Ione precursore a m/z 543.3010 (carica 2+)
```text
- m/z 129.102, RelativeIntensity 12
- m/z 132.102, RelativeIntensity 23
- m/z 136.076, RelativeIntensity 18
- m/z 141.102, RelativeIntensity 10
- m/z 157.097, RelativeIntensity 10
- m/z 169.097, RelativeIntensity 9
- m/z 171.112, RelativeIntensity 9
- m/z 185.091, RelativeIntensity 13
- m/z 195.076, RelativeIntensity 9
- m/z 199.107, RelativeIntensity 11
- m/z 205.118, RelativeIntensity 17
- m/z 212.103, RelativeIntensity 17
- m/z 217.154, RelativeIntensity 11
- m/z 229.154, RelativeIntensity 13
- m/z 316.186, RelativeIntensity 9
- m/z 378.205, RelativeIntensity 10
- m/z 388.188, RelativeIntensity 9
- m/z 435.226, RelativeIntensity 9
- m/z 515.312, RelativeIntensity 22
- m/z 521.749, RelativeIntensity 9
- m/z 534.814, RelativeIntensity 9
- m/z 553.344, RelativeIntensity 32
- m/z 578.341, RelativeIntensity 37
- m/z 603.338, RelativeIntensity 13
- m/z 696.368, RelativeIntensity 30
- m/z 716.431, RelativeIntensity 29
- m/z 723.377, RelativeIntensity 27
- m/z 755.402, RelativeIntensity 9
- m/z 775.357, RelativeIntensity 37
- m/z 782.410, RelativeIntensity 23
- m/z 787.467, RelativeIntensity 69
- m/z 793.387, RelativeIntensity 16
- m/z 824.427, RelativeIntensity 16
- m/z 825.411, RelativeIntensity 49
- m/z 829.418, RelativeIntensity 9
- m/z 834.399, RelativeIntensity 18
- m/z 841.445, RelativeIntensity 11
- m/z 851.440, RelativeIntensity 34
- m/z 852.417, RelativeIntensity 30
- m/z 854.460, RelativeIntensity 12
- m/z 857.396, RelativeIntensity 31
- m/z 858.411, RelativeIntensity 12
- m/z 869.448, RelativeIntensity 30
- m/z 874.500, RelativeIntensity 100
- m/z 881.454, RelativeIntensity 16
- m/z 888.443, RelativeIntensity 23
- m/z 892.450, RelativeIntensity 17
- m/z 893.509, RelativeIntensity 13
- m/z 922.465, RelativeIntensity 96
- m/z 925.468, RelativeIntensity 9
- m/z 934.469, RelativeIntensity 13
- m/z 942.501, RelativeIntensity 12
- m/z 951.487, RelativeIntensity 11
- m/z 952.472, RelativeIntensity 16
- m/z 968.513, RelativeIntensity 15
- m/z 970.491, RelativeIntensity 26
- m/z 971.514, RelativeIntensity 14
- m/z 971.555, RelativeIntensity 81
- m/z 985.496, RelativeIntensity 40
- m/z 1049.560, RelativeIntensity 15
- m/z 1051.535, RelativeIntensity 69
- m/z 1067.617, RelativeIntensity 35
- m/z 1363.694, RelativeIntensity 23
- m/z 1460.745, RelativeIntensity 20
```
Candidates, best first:
* NPSALRETVV (confidence 99%)
Chemical formula: C46H80N14O16; Theoretical neutral mass: 1084.5877 Da; Precursor error: -0.2 ppm; Bond coverage: 6 of 9; Neutral mass: 1084.587 Da; Stretches of unproven order: L5-T8
Peak identities: b2-NH3 at 195.076 | b2 at 212.103 | y2 at 217.154 | b8^2+ at 435.226 | y6 at 716.431 | y7 at 787.467 | b8-H2O at 851.440 | b8-NH3 at 852.417 | b8 at 869.448 | y8 at 874.500 | b9-NH3 at 951.487 | b9 at 968.513 | y9 at 971.555

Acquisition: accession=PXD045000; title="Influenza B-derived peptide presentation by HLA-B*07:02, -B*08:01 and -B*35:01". The biological source of the sample is Homo sapiens. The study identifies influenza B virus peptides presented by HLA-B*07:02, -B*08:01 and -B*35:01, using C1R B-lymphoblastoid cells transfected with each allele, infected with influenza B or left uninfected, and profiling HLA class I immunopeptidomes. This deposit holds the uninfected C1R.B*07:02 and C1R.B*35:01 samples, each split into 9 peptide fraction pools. Sample details: strain: C1R.B*07:02; material: B-lymphoblastoid cells; genotype: transfected with HLA-B*07:02; treatment: uninfected; extract: HLA class I peptides immunopurified with W6/32 antibody; fraction: pool 3. No protease digestion was performed before the peptides were measured. MS/MS acquired on Q Exactive.